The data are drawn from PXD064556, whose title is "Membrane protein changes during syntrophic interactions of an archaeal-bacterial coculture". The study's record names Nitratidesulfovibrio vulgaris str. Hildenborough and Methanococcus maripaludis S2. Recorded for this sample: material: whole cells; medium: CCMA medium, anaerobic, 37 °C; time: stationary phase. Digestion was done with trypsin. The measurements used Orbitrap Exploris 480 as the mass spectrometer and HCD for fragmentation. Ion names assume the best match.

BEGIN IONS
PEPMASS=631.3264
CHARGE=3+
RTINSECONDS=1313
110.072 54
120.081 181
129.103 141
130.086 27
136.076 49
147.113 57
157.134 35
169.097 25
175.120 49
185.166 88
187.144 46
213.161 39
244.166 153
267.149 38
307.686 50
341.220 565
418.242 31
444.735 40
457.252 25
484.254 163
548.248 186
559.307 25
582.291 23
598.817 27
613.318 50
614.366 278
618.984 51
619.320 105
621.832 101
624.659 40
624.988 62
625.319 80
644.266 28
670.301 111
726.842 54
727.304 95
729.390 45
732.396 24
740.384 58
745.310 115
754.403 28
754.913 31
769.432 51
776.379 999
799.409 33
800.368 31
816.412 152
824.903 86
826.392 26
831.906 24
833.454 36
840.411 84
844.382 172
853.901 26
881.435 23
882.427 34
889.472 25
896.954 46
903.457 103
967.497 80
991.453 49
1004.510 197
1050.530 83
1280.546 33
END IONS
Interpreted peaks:
776.379 b_12(2+)
341.220 y_3
1004.510 b_8
548.248 DFRE internal
120.081 imm. F
244.166 y_2
129.103 y_1-H2O
185.166 a_2
824.903 b_13(2+)
840.411 y_13(2+)
625.319 precursor-H2O(3+)
147.113 y_1
136.076 imm. Y
896.954 y_14(2+)
444.735 y_7(2+)
213.161 b_2
130.086 y_1-NH3
889.472 b_7
831.906 y_13-NH3(2+)
Top hit: VLYIERDDFREDPPK - 0.99
Elemental formula: C85H130N22O27
Precursor mass error: +5.2 ppm
Explained intensity: 52%
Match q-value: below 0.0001
From protein: Glutamine--tRNA ligase (glnS, Q727A5)
Protein positions: 396-410
Order taken from the database: Y3-D7, F9-D12
Looks chimeric with: GRADDETVFSSDPVATAR (3+), giving y_1 175.120, y_4 418.242, y_6 614.366, b_6 644.266, y_7 729.390, b_7 745.310, b_8 844.382, y_9 903.457, b_9 991.453, y_10 1050.530, b_12 1280.546